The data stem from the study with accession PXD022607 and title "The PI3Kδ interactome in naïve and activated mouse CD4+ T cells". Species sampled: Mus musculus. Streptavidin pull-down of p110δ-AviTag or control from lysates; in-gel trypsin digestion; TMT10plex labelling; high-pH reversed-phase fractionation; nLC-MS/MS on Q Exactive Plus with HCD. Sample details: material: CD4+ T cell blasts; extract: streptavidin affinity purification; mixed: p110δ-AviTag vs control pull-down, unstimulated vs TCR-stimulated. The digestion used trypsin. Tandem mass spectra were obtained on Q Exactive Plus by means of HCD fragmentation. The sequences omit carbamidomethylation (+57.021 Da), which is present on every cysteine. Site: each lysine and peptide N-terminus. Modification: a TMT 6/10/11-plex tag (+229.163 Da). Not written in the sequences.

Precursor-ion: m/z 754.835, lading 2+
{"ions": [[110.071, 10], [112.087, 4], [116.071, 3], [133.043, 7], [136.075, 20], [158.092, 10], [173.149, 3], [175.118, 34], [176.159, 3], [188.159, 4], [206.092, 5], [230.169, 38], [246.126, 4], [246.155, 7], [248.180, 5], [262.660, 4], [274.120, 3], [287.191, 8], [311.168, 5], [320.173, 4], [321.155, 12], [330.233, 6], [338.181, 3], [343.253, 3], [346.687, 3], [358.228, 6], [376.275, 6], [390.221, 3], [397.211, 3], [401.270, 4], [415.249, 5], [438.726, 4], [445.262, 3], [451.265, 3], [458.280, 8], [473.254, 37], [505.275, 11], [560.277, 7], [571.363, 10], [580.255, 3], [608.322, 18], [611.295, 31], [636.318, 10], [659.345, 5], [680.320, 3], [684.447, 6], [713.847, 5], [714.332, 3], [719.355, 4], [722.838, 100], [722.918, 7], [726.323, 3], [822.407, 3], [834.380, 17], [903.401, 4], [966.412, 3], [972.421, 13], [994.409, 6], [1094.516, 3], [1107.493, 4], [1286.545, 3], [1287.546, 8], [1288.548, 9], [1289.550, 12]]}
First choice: GADYM(+15.99)DCLYR (0.99)
Molecular formula: C61[13C]4H98N15[15N]O21S2
Monoisotopic mass: 1507.6638 Da
Bond coverage: 9 of 9
From protein: Cullin-2 (Cul2, Q9D4H8)
Position in protein: 97-106
Taxon: Mus musculus
Measured neutral mass: 1507.655 Da
Order taken from the database: none
Assignments:
ion	m/z
imm(R-NH3)	112.087
imm(C(cam))	133.043
imm(Y)	136.075
y1-NH3	158.092
y1	175.118
cleaved tag	230.169
b1	287.191
y2-H2O	320.173
y2-NH3	321.155
a2	330.233
y2	338.181
b2	358.228
a3	445.262
y3	451.265
b3	473.254
a4	608.322
y4	611.295
b4	636.318
b5-CH4SO	719.355
parent-CH4SO++	722.838
y5	726.323
b6-CH4SO	834.380
y7-CH4SO	972.421
b7-CH4SO	994.409
b8-CH4SO	1107.493